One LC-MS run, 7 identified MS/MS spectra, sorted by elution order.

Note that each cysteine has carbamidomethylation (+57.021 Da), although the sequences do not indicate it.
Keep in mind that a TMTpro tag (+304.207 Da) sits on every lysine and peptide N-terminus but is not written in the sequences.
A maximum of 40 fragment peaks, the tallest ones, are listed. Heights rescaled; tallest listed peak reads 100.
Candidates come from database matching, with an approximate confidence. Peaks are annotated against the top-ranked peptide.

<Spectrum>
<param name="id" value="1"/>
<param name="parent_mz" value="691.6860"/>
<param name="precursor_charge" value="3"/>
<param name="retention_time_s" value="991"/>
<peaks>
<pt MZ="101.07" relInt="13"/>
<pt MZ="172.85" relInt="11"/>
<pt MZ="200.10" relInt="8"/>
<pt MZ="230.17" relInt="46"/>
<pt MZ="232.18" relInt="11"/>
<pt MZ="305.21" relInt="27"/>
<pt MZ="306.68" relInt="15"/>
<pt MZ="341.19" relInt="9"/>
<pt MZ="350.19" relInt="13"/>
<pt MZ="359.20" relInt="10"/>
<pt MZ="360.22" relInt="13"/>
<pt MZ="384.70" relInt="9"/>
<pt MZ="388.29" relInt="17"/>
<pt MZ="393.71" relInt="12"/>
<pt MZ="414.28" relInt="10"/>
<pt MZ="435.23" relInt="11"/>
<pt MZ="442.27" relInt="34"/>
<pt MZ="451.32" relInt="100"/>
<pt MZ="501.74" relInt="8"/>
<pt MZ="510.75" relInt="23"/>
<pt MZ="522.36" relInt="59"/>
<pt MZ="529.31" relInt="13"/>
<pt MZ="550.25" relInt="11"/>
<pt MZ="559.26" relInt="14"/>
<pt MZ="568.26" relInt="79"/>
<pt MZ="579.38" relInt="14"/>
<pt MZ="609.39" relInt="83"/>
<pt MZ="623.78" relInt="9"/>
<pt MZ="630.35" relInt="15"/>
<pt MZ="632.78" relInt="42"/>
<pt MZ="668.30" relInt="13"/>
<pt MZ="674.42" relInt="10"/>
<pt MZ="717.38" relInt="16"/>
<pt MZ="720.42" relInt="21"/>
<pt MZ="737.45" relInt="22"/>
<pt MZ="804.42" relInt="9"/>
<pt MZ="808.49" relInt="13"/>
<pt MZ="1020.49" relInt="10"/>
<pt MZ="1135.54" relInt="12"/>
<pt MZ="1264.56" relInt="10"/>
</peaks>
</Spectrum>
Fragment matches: Q immonium at 101.07, int. AQ at 200.10, intact tag at 305.21, b(3)-H2O++ at 306.68, b(4)-H2O++ at 350.19, b(4)++ at 359.20, y(4)-H2O++ at 360.22, b(5)-H2O++ at 393.71, a(1) at 414.28, b(1) at 442.27, y(1) at 451.32, b(7)-H2O++ at 501.74, b(7)++ at 510.75, y(2) at 522.36, b(2) at 529.31, b(8)-H2O++ at 559.26, b(8)++ at 568.26, y(3) at 609.39, b(9)-H2O++ at 623.78, b(3) at 630.35, b(9)++ at 632.78, b(10)++ at 668.30, b(4) at 717.38, y(4)-NH3 at 720.42, y(4) at 737.45, b(5) at 804.42, y(5) at 808.49, b(7) at 1020.49, b(9) at 1264.56
Proposed sequence: HSTSSTDDEAQSAK selected as M+1 (confidence 0.99)
Modifications: only the fixed ones; Measured neutral mass: 2072.036 Da (M+1 peak)

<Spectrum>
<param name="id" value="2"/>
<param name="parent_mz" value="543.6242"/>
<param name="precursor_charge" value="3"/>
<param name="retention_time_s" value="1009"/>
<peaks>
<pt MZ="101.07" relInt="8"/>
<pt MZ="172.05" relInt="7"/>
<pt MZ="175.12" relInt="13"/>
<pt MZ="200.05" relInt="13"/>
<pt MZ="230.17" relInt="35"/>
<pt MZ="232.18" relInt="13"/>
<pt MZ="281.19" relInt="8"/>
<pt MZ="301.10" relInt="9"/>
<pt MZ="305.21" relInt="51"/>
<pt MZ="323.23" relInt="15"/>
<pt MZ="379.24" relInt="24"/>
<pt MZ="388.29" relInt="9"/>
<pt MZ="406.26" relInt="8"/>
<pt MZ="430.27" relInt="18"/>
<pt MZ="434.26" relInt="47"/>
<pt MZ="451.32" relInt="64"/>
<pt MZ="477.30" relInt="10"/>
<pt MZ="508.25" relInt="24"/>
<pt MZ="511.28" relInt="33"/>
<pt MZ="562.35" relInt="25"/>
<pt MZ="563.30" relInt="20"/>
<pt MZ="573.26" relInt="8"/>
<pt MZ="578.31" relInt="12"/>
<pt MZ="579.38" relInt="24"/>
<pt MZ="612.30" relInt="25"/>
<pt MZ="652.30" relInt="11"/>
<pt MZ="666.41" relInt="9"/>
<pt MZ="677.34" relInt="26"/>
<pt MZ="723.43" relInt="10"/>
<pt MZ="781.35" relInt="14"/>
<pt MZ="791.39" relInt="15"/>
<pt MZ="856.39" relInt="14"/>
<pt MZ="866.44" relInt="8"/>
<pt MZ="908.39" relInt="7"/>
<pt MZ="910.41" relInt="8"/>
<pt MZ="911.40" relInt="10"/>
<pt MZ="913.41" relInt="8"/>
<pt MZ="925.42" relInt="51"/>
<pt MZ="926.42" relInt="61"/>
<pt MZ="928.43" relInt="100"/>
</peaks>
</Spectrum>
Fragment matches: Q immonium at 101.07, intact tag at 305.21, a(1) at 406.26, b(1) at 434.26, y(1) at 451.32, y(2)-NH3 at 562.35, b(2) at 563.30, y(2) at 579.38, y(3) at 666.41, b(3) at 677.34, y(4) at 723.43, b(4) at 791.39
Proposed sequence: EENNNGSQK selected as M+1 (confidence 0.98)
Modifications: only the fixed ones; Measured neutral mass: 1627.851 Da (M+1 peak)

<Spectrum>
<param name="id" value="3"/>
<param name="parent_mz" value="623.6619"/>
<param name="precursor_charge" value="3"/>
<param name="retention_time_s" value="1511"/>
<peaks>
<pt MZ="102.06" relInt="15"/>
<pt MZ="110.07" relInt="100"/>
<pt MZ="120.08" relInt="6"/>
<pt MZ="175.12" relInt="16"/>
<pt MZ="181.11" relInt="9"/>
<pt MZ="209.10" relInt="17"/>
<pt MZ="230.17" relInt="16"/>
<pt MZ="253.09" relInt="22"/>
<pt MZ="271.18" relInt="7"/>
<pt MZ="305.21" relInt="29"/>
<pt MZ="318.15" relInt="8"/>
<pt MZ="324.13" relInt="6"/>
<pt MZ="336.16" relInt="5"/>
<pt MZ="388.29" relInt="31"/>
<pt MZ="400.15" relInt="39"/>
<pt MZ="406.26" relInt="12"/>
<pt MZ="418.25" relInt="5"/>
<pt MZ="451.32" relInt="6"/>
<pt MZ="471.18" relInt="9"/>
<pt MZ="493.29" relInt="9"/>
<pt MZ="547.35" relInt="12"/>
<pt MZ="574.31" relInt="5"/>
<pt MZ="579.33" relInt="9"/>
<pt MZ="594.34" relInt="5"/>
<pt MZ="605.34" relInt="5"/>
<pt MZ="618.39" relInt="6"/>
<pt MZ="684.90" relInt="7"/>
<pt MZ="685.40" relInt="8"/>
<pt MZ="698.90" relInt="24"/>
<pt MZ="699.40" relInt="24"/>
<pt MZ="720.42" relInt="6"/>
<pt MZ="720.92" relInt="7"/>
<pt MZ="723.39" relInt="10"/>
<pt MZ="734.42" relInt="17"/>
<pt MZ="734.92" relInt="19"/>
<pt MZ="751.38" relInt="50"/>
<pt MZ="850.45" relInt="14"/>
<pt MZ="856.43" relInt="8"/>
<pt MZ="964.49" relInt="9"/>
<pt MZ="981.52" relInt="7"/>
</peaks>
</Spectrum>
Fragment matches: E immonium at 102.06, H immonium at 110.07, int. AH-CO at 181.11, int. AH at 209.10, int. HD at 253.09, intact tag at 305.21, int. AHD at 324.13, y(3) at 400.15, b(1) at 406.26, y(4) at 471.18, b(2) at 493.29, int. NK at 547.35, a(3) at 594.34, int. NKA at 618.39, b(7)++ at 698.90, b(7)++ isotope at 699.40, a(4) at 723.39, b(8)++ at 734.42, b(8)++ isotope at 734.92, b(4) at 751.38, b(5) at 850.45, b(6) at 964.49
Proposed sequence: TSEEVNKAHDE selected as M+2 (confidence 0.99)
Modifications: only the fixed ones; Measured neutral mass: 1867.964 Da (M+2 peak)

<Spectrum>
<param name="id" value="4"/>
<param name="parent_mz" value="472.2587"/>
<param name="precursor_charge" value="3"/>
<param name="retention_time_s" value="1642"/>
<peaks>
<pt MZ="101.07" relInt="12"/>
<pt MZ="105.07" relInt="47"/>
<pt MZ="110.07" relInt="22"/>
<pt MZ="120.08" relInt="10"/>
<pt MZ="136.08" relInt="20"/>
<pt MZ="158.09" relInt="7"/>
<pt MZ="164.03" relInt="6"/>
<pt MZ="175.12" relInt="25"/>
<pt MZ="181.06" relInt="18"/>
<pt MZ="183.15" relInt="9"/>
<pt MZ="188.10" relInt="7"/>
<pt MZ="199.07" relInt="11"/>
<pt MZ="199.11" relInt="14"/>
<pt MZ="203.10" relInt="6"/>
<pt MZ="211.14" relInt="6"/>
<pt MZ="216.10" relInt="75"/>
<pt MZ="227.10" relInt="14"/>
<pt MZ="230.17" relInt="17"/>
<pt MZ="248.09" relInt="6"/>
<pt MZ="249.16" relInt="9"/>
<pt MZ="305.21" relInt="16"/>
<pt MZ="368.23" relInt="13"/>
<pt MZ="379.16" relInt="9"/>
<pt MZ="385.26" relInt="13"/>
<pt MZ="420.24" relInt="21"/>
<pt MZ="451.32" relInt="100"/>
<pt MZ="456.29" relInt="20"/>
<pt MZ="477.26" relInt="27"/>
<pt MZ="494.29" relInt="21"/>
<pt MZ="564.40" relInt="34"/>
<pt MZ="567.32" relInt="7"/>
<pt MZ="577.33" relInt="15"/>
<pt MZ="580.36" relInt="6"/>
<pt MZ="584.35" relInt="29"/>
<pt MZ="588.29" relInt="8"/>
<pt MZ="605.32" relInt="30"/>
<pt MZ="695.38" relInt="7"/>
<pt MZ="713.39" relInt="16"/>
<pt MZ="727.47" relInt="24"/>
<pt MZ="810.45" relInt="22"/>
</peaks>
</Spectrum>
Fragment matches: Q immonium at 101.07, y(1)-NH3 at 158.09, y(1) at 175.12, intact tag at 305.21, y(3)-NH3 at 368.23, y(3) at 385.26, b(1) at 420.24, y(4) at 456.29, b(2) at 477.26, y(5)-NH3 at 567.32, a(3) at 577.33, y(5) at 584.35, b(3)-NH3 at 588.29, b(3) at 605.32, y(6)-H2O at 695.38, y(6) at 713.39, y(7) at 810.45
Proposed sequence: N(deam)GQPEQAPLR (confidence 0.99)
Modifications: deamidation on N1; Measured neutral mass: 1413.754 Da

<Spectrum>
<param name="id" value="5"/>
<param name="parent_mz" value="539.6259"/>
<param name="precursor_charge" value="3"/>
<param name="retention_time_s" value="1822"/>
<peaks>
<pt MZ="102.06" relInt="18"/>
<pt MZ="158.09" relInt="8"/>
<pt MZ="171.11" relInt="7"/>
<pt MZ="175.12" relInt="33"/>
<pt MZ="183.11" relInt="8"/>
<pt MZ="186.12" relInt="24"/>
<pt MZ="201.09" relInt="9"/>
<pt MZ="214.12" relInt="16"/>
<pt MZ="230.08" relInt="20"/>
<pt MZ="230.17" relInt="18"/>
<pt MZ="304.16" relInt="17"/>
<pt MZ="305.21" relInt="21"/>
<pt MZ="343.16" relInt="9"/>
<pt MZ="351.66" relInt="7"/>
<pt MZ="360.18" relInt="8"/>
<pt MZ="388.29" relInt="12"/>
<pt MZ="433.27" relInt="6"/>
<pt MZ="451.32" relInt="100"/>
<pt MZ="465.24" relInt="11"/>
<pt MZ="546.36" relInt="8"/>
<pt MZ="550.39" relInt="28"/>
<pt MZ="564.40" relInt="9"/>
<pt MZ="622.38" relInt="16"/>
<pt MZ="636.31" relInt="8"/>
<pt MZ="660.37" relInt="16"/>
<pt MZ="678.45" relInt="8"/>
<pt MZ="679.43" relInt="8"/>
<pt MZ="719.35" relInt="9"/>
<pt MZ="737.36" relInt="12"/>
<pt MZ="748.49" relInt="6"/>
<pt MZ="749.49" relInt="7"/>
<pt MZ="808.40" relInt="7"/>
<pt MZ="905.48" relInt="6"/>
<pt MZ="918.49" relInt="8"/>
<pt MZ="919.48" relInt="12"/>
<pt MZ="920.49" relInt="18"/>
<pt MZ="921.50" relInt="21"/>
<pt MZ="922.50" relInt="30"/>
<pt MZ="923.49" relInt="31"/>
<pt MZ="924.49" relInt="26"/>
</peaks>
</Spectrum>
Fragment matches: E immonium at 102.06, intact tag at 305.21, y(1) at 451.32, b(1) at 465.24, y(2) at 550.39, b(3) at 636.31, y(3) at 679.43, b(4)-H2O at 719.35, b(4) at 737.36, b(5) at 808.40
Proposed sequence: CNGTAEEVK selected as M+1 (confidence 0.99)
Modifications: only the fixed ones; Measured neutral mass: 1615.856 Da (M+1 peak)

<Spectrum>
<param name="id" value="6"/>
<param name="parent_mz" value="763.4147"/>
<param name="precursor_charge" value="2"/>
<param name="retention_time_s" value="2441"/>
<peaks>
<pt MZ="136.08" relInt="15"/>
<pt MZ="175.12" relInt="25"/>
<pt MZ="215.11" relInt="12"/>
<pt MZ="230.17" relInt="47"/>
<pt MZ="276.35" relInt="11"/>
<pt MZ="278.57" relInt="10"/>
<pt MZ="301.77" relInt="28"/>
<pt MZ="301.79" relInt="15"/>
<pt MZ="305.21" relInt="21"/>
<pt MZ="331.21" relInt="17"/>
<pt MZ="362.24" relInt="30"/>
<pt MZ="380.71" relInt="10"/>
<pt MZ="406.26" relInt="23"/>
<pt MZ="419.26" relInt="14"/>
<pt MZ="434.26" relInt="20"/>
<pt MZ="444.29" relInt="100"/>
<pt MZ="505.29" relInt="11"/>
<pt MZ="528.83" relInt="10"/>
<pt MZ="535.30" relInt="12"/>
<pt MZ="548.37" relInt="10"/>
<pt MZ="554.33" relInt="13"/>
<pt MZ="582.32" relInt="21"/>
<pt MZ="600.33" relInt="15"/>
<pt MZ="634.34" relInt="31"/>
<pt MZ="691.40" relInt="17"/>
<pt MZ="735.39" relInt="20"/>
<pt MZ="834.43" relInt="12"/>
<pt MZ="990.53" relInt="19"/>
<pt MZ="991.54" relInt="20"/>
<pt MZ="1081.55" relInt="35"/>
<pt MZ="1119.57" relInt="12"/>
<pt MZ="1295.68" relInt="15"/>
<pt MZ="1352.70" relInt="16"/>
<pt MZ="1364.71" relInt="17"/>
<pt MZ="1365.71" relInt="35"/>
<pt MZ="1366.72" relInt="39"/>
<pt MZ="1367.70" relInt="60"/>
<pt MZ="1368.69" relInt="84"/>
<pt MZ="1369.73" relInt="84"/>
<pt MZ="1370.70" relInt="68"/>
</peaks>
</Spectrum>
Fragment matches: y(1) at 175.12, y(2)-NH3 at 215.11, intact tag at 305.21, y(3) at 331.21, b(1) at 406.26, y(4) at 444.29, b(2) at 535.30, b(4) at 691.40, y(8) at 834.43, y(10) at 990.53, y(10) isotope at 991.54, y(11) at 1119.57
Proposed sequence: TEGVSSTDIVGR selected as M+1 (confidence 0.99)
Modifications: only the fixed ones; Measured neutral mass: 1524.815 Da (M+1 peak)

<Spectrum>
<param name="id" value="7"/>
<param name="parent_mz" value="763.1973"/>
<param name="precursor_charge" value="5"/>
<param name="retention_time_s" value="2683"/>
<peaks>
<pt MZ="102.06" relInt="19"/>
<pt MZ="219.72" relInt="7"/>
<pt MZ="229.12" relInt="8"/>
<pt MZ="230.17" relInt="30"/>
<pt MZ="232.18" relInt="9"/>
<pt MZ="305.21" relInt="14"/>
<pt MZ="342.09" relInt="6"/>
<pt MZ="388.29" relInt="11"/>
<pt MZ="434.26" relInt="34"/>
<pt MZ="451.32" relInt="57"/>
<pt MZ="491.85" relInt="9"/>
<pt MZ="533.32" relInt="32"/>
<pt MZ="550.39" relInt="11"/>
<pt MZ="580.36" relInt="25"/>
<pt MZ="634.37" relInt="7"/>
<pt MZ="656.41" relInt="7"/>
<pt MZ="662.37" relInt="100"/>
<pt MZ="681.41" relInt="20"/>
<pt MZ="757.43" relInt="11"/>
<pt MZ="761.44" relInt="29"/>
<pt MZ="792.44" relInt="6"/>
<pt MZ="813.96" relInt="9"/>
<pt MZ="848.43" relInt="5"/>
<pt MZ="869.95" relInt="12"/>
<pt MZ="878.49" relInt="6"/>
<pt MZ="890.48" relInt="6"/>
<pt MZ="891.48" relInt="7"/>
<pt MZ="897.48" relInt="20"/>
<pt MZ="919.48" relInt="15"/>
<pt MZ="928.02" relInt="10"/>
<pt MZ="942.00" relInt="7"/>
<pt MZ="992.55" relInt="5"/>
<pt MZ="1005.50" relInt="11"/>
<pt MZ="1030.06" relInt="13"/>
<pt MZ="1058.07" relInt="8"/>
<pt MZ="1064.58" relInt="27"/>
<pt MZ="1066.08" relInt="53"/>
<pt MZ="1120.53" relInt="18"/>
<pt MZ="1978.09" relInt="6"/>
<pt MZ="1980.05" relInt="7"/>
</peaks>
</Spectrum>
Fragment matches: E immonium at 102.06, int. VE at 229.12, intact tag at 305.21, b(1) at 434.26, y(1) at 451.32, b(2) at 533.32, y(2) at 580.36, a(3) at 634.37, b(3) at 662.37, y(3) at 681.41, b(4) at 761.44, y(4)-NH3 at 792.44, b(5) at 890.48, y(15)+++ at 897.48, b(6) at 1005.50, b(7) at 1120.53
Proposed sequence: EVEVEDDPTETKKDDQDDQTEK selected as M+2 (confidence 0.85)
Modifications: only the fixed ones; Measured neutral mass: 3810.950 Da (M+2 peak)

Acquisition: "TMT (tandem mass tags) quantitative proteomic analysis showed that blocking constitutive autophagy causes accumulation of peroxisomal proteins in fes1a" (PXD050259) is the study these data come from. In terms of species, the sample is from Arabidopsis thaliana. Sample conditions: material: seedlings; medium: MS solid medium. The protein sample was treated with trypsin for digestion. Precursors were fragmented using HCD; instrument: Q Exactive HF.